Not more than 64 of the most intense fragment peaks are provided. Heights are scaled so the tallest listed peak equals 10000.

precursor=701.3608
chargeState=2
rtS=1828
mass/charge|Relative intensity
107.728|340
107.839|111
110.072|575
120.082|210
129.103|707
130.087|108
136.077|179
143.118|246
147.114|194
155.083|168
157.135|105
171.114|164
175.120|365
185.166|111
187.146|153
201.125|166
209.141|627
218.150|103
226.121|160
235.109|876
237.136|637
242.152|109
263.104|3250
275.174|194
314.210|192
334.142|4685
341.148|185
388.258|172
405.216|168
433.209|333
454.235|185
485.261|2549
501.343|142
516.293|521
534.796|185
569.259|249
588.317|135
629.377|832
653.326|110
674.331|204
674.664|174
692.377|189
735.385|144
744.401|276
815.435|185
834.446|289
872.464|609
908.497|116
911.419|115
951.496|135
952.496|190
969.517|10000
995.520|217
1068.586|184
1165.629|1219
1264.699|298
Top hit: DFAVPGADLGAAAAR, 99%
Modifications: none
Calculated mass: 1400.7048 Da
Precursor error: +1.6 ppm
Share of listed intensity explained: 76%
Backbone bonds with an ion: 9 of 14
Source protein: Phosphatase (C3Y92_15255, A0A4P6HMS8)
Position in protein: 102-116
Order not fixed by the main ion series: D1-F2, G10-A14
Labelled peaks: 120.08 [immonium F], 143.12 [int. AV-CO], 155.08 [int. PG], 171.11 [int. AV], 175.12 [y1], 226.12 [int. PGA], 235.11 [a2], 242.15 [int. LGA], 263.10 [b2], 334.14 [b3], 341.15 [int. PGAD], 405.22 [a4], 433.21 [b4], 454.24 [int. PGADL], 485.26 [y11²⁺], 516.29 [y6], 534.80 [y12²⁺], 629.38 [y7], 744.40 [y8], 815.44 [y9], 872.46 [y10], 952.50 [y11-NH3], 969.52 [y11], 1068.59 [y12]

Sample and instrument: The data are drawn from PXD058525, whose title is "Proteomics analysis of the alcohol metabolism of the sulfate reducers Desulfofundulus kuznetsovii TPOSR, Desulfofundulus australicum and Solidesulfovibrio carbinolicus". Recorded for this sample: material: cells; genotype: wild type; treatment: electron donor: methanol; dose: 20 mM; medium: sulfate basal medium with cobalt and vitamin B12; time: mid-exponential phase. The digesting enzyme was trypsin. Spectra were acquired by HCD fragmentation; the instrument was Orbitrap Exploris 480.